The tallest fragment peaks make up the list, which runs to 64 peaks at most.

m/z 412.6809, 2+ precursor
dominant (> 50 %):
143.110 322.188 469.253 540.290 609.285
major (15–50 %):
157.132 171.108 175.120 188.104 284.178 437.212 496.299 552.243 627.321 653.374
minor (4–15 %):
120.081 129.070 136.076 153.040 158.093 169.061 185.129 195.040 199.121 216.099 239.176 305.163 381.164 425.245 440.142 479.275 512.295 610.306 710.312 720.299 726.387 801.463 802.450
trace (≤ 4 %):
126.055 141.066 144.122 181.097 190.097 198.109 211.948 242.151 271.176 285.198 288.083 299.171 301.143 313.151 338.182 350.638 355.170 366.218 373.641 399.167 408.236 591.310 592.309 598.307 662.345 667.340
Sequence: NTGDDFR, very strong
Mods: none | Molecular formula: C33H49N11O14 | Theoretical neutral mass: 823.3460 Da | Precursor error: +1.5 ppm | Matched intensity: 25% | Backbone bonds with an ion: 6 of 6 | Measured neutral mass: 823.347 Da
Labelled peaks: y2 322.188, y1 175.120, y3 437.212, a2 188.104, y4 552.243, y6 710.312, b2 216.099, imm(F) 120.081, y1-NH3 158.093, y2-NH3 305.163, internal-GDD 288.083

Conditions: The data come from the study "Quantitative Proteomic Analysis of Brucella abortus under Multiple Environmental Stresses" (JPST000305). Taxonomy: Brucella abortus. Sample details: strain: 104-M; material: cells. Digest: trypsin. For these measurements the instrument was Q Exactive.